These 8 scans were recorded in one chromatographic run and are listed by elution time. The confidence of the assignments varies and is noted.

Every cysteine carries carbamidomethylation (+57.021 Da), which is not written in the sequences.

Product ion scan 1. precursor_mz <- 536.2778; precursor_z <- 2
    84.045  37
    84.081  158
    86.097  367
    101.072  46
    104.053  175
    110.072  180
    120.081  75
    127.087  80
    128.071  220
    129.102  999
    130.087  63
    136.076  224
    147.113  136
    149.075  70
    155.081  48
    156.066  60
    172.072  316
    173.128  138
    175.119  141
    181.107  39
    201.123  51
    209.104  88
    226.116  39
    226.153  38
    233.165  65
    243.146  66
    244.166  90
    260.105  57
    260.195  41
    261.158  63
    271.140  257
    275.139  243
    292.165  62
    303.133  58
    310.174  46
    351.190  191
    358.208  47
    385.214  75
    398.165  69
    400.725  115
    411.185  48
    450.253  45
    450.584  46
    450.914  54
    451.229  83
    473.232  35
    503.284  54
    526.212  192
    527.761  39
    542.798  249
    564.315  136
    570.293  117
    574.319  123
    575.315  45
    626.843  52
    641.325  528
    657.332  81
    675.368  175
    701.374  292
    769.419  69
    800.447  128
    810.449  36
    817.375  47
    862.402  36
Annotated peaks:
| m/z | ion |
|---|---|
| 84.045 | imm(Q-NH3) |
| 84.081 | imm(K-NH3) |
| 86.097 | imm(L/I) |
| 101.072 | imm(Q) |
| 104.053 | imm(M) |
| 129.102 | y1-H2O |
| 130.087 | y1-NH3 |
| 136.076 | imm(Y) |
| 147.113 | y1 |
| 260.105 | b2 |
| 292.165 | y2-H2O |
| 310.174 | y2 |
| 473.232 | y3 |
| 570.293 | y4 |
Sequence: MQQLPYYK isolated at M+1 - 60%; alternatively something else - 40%
Precursor neutral mass: 1070.541 Da (M+1 peak)

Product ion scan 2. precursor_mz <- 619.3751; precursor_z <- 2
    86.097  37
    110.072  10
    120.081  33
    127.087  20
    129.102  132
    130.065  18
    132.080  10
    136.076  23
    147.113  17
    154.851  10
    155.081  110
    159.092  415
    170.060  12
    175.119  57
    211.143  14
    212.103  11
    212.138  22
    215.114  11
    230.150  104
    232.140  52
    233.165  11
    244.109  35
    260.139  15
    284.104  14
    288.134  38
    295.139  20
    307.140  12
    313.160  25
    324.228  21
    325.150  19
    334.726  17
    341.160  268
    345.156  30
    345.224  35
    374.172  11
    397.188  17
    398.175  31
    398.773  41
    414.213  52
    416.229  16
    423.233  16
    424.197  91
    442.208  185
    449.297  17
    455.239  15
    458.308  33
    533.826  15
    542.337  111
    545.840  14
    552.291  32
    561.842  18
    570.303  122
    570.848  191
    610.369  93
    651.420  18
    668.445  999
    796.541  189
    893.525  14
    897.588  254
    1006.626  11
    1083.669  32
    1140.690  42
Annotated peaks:
| m/z | ion |
|---|---|
| 86.097 | imm(L/I) |
| 127.087 | a2 |
| 155.081 | b2 |
| 159.092 | imm(W) |
| 175.119 | y1 |
| 211.143 | internal PI |
| 212.138 | internal TK-H2O |
| 215.114 | y2-NH3 |
| 230.150 | internal TK |
| 232.140 | y2 |
| 244.109 | internal GW |
| 260.139 | internal WT-CO |
| 288.134 | internal WT |
| 324.228 | internal PII |
| 334.726 | y6²⁺ |
| 341.160 | b3 |
| 345.156 | internal GWT |
| 345.224 | y3 |
| 398.773 | y7²⁺ |
| 414.213 | a4 |
| 416.229 | internal WTK |
| 424.197 | b4-H2O |
| 442.208 | b4 |
| 449.297 | y8²⁺ |
| 458.308 | y4 |
| 533.826 | y9-NH3²⁺ |
| 542.337 | y9²⁺ |
| 552.291 | b5-H2O |
| 561.842 | y10-H2O²⁺ |
| 570.303 | b5 |
| 570.848 | y10²⁺ |
| 610.369 | parent-H2O²⁺ |
| 651.420 | y6-NH3 |
| 668.445 | y6 |
| 796.541 | y7 |
| 893.525 | b8 |
| 897.588 | y8 |
| 1083.669 | y9 |
| 1140.690 | y10 |
Sequence: PGWTKPIIIGR - 99%
Elemental formula: C59H96N16O13
Calculated monoisotopic mass: 1236.7343 Da
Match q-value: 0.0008
Taxon: Psylliodes chrysocephalus
Precursor neutral mass: 1236.736 Da

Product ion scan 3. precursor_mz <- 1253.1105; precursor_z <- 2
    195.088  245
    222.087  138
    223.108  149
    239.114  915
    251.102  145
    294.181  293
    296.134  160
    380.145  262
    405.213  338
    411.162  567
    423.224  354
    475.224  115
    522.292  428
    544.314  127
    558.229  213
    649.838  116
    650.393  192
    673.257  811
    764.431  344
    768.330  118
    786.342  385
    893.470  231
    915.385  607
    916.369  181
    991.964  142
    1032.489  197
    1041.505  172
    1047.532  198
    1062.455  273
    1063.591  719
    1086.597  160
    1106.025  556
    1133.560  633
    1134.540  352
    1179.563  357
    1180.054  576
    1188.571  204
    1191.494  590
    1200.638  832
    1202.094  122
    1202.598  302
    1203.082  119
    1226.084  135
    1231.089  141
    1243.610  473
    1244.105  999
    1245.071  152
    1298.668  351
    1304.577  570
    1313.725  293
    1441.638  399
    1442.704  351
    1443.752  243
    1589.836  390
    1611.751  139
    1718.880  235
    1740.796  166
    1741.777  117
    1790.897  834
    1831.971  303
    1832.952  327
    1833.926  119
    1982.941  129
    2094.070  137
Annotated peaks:
| m/z | ion |
|---|---|
| 195.088 | internal HG |
| 239.114 | b2 |
| 294.181 | y2 |
| 296.134 | b3 |
| 405.213 | y3-H2O |
| 411.162 | b4 |
| 423.224 | y3 |
| 522.292 | y4 |
| 558.229 | b5 |
| 650.393 | y5 |
| 673.257 | b6 |
| 764.431 | y6 |
| 768.330 | b7-H2O |
| 786.342 | b7 |
| 893.470 | y7 |
| 915.385 | b8 |
| 991.964 | b17²⁺ |
| 1032.489 | b18-H2O²⁺ |
| 1041.505 | b18²⁺ |
| 1047.532 | y17²⁺ |
| 1062.455 | b9 |
| 1063.591 | y9 |
| 1106.025 | b19²⁺ |
| 1133.560 | y19²⁺ |
| 1179.563 | b20²⁺ |
| 1180.054 | b20²⁺ 13C |
| 1191.494 | b10 |
| 1200.638 | y10 |
| 1202.094 | y20²⁺ |
| 1202.598 | y20²⁺ 13C |
| 1243.610 | parent-H2O²⁺ |
| 1244.105 | parent-NH3²⁺ |
| 1304.577 | b11 |
| 1313.725 | y11 |
| 1441.638 | b12 |
| 1589.836 | y13 |
| 1611.751 | b14 |
| 1718.880 | y14 |
| 1740.796 | b15 |
| 1831.971 | y15 |
| 1982.941 | b17 |
| 2094.070 | y17 |
Sequence: THGDFDLEFEIHGLENKVEFK isolated at M+1 - 99%
Elemental formula: C114H166N28O36
Calculated monoisotopic mass: 2503.2020 Da
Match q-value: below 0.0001
Taxon: Psylliodes chrysocephalus
Precursor neutral mass: 2504.206 Da (M+1 peak)

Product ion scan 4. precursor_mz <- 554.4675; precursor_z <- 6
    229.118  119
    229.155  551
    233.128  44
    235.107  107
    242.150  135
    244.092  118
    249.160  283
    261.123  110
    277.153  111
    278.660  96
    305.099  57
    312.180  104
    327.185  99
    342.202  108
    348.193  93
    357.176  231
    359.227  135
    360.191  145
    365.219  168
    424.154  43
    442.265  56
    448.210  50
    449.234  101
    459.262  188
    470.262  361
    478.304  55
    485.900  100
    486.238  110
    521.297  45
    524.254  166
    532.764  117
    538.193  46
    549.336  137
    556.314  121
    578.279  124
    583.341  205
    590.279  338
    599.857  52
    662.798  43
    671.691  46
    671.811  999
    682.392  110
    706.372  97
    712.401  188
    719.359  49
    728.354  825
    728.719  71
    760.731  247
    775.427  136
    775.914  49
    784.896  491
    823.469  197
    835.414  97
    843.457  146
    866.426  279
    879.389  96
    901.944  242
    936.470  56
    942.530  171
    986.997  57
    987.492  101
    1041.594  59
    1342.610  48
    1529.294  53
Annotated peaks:
| m/z | ion |
|---|---|
| 229.118 | internal LD |
| 233.128 | internal PY-CO |
| 235.107 | internal AY |
| 242.150 | internal QI |
| 244.092 | internal DQ |
| 249.160 | internal YI-CO |
| 261.123 | internal PY |
| 277.153 | internal YI |
| 312.180 | y2 |
| 342.202 | b3 |
| 348.193 | internal LAY |
| 357.176 | internal LDQ |
| 360.191 | internal PYV |
| 365.219 | internal PPLG |
| 442.265 | a4 |
| 448.210 | y10³⁺ |
| 449.234 | y3 |
| 459.262 | internal PYVV |
| 470.262 | b4 |
| 478.304 | internal PPLGL |
| 485.900 | y11³⁺ |
| 486.238 | y11³⁺ 13C |
| 524.254 | y8-NH3²⁺ |
| 532.764 | y8²⁺ |
| 549.336 | internal PPLGLA |
| 556.314 | internal PYVVP |
| 578.279 | y4 |
| 583.341 | b5 |
| 590.279 | y9²⁺ |
| 662.798 | y10-H2O²⁺ |
| 671.811 | y10²⁺ |
| 706.372 | y5 |
| 728.354 | y11²⁺ |
| 760.731 | y19³⁺ |
| 784.896 | y12²⁺ |
| 835.414 | y6 |
| 843.457 | b7 |
| 866.426 | y13²⁺ |
| 901.944 | y14²⁺ |
| 936.470 | y7 |
| 942.530 | b8 |
| 986.997 | y16²⁺ |
| 987.492 | y16²⁺ 13C |
| 1041.594 | b9 |
| 1342.610 | y10 |
Sequence: ILDQIPYVVPPLGLAYIIYDQTEKEHHR isolated at M+1 - 99%
Elemental formula: C155H238N38O43
Calculated monoisotopic mass: 3319.7605 Da
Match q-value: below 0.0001
Taxon: Psylliodes chrysocephalus
Precursor neutral mass: 3320.761 Da (M+1 peak)

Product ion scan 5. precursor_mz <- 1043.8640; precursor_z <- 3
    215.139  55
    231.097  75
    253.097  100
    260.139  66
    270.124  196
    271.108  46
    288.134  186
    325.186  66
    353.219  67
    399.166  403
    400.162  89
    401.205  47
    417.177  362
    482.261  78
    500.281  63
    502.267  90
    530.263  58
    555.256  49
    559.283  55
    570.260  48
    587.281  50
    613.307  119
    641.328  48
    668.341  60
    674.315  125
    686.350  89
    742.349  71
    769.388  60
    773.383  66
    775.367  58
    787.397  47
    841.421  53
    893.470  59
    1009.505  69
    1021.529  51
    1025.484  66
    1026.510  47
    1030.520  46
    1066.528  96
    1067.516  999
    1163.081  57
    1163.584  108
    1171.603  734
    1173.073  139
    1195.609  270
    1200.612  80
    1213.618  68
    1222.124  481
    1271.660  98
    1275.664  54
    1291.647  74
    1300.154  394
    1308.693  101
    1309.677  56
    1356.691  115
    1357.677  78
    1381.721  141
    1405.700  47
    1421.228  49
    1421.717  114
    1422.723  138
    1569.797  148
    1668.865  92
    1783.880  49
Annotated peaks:
| m/z | ion |
|---|---|
| 231.097 | internal TE |
| 260.139 | a2 |
| 270.124 | b2-H2O |
| 288.134 | b2 |
| 325.186 | internal PLN |
| 399.166 | b3-H2O |
| 401.205 | internal TEIG |
| 417.177 | b3 |
| 502.267 | a4 |
| 530.263 | b4 |
| 559.283 | a5 |
| 587.281 | b5 |
| 613.307 | y4 |
| 668.341 | b6-H2O |
| 674.315 | internal PLNSFD |
| 686.350 | b6 |
| 742.349 | y5 |
| 769.388 | b7-H2O |
| 787.397 | b7 |
| 841.421 | y6 |
| 1009.505 | y16²⁺ |
| 1066.528 | y17²⁺ |
| 1067.516 | y8 |
| 1163.081 | y19-NH3²⁺ |
| 1163.584 | y19-NH3²⁺ 13C |
| 1171.603 | y19²⁺ |
| 1195.609 | y9 |
| 1213.618 | y20-NH3²⁺ |
| 1222.124 | y20²⁺ |
| 1271.660 | y21²⁺ |
| 1291.647 | y10-NH3 |
| 1300.154 | y22²⁺ |
| 1308.693 | y10 |
| 1356.691 | y23²⁺ |
| 1405.700 | y11-NH3 |
| 1421.228 | y24²⁺ |
| 1422.723 | y11 |
| 1569.797 | y12 |
| 1668.865 | y13 |
| 1783.880 | y14 |
Sequence: WTEIGVTPLNSFDVFNLKPEVEYQFR isolated at M+1 - 99%
Elemental formula: C147H214N34O42
Calculated monoisotopic mass: 3127.5655 Da
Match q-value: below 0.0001
Taxon: Psylliodes chrysocephalus
Precursor neutral mass: 3128.570 Da (M+1 peak)

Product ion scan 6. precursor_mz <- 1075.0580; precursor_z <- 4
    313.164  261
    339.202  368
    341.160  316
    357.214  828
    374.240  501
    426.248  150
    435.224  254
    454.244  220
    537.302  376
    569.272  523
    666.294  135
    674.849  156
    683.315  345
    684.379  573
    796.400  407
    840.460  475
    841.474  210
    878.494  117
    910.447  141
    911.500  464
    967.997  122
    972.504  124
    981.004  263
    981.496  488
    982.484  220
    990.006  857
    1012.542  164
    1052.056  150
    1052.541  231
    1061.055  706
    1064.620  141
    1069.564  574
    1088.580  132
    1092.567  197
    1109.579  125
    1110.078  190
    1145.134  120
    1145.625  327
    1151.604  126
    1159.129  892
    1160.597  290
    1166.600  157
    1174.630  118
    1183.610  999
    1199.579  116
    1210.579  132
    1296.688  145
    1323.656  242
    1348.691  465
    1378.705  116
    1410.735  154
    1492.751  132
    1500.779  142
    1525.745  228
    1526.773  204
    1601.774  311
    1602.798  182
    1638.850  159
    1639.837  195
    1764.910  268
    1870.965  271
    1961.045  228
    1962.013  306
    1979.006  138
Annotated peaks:
| m/z | ion |
|---|---|
| 339.202 | b3-H2O |
| 341.160 | internal PGW |
| 357.214 | b3 |
| 374.240 | y4 |
| 435.224 | internal VFST |
| 454.244 | internal PGWL |
| 537.302 | y5 |
| 569.272 | internal PGWLD |
| 683.315 | internal PGWLDN |
| 684.379 | y6 |
| 840.460 | y8 |
| 878.494 | b16²⁺ |
| 911.500 | y9 |
| 981.004 | y19-H2O²⁺ |
| 981.496 | y19-NH3²⁺ |
| 990.006 | y19²⁺ |
| 1012.542 | y10 |
| 1052.056 | b19-H2O²⁺ |
| 1052.541 | y11-NH3 |
| 1061.055 | b19²⁺ |
| 1069.564 | y11 |
| 1109.579 | b20²⁺ |
| 1110.078 | b20²⁺ 13C |
| 1159.129 | b21²⁺ |
| 1183.610 | y12 |
| 1296.688 | y13 |
| 1410.735 | y14 |
| 1638.850 | y16 |
| 1870.965 | b35-H2O²⁺ |
| 1979.006 | y19 |
Sequence: DKIPAVIMRPTVVFSTYSDPVPGWLDNINGTAGVFYGLGK isolated at M+2 - 90%
Elemental formula: C199H304N48O56S
Calculated monoisotopic mass: 4294.2137 Da
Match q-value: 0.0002
Taxon: Psylliodes chrysocephalus
Precursor neutral mass: 4296.203 Da (M+2 peak)

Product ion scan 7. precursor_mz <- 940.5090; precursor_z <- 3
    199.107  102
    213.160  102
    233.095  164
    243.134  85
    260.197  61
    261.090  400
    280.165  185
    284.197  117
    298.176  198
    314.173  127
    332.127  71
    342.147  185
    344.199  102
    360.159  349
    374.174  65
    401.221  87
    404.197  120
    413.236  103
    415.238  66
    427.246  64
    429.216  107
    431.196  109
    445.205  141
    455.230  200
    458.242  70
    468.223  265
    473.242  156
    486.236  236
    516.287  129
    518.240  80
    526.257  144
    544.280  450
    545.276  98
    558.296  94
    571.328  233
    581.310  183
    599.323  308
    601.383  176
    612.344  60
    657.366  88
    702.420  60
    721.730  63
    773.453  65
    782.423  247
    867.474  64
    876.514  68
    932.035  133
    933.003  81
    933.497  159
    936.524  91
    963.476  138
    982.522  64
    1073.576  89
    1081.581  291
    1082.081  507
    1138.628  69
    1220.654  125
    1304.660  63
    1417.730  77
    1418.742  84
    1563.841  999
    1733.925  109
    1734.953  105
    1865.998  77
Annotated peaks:
| m/z | ion |
|---|---|
| 199.107 | internal PT |
| 213.160 | internal VL |
| 233.095 | a2 |
| 260.197 | y2 |
| 261.090 | b2 |
| 280.165 | internal PTV-H2O |
| 284.197 | internal VLA |
| 298.176 | internal PTV |
| 342.147 | b3-H2O |
| 344.199 | internal MVL |
| 360.159 | b3 |
| 401.221 | internal VMGI |
| 415.238 | internal MVLA |
| 429.216 | internal PTVM |
| 455.230 | b4-H2O |
| 473.242 | b4 |
| 486.236 | internal PTVMG |
| 516.287 | a5 |
| 544.280 | b5 |
| 599.323 | internal PTVMGI |
| 601.383 | y5 |
| 657.366 | b6 |
| 702.420 | y6 |
| 773.453 | y7 |
| 782.423 | y13²⁺ |
| 867.474 | y15²⁺ |
| 933.003 | y16²⁺ |
| 933.497 | y16²⁺ 13C |
| 936.524 | y8 |
| 982.522 | y17²⁺ |
| 1073.576 | y9 |
| 1081.581 | y19²⁺ |
| 1082.081 | y19²⁺ 13C |
| 1220.654 | y10 |
| 1563.841 | y13 |
| 1733.925 | y15 |
Sequence: EMVLALPTVMGIPFVFHYATPMLIK isolated at M+1 - 99%
Elemental formula: C135H212N28O31S3
Calculated monoisotopic mass: 2817.5035 Da
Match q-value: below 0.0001
Taxon: Psylliodes chrysocephalus
Precursor neutral mass: 2818.505 Da (M+1 peak)

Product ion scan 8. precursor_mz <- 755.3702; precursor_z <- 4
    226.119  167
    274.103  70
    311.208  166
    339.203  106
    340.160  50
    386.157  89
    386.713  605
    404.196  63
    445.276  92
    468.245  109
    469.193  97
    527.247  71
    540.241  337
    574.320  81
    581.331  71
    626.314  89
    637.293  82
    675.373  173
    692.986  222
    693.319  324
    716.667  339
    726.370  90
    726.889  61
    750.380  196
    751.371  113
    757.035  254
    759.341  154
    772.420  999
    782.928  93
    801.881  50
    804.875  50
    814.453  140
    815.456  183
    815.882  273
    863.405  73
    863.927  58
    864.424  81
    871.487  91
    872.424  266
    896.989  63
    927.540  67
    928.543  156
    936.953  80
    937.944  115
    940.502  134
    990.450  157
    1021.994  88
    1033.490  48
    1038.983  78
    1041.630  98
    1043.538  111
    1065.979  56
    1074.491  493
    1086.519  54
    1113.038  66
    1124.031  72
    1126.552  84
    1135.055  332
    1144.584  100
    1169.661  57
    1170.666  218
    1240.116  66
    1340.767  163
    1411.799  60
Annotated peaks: none made
Sequence: unidentified
Precursor neutral mass: 3017.452 Da

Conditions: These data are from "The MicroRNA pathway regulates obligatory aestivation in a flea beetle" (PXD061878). This sample is of Psylliodes chrysocephalus origin. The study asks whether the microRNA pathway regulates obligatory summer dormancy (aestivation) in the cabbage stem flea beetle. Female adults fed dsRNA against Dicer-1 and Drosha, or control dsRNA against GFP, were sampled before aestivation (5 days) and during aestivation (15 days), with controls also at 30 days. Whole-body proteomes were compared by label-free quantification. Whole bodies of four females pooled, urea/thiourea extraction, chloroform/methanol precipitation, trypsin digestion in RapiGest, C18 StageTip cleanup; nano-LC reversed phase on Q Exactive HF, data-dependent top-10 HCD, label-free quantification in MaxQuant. Digest: trypsin. Which fragmentation method? HCD.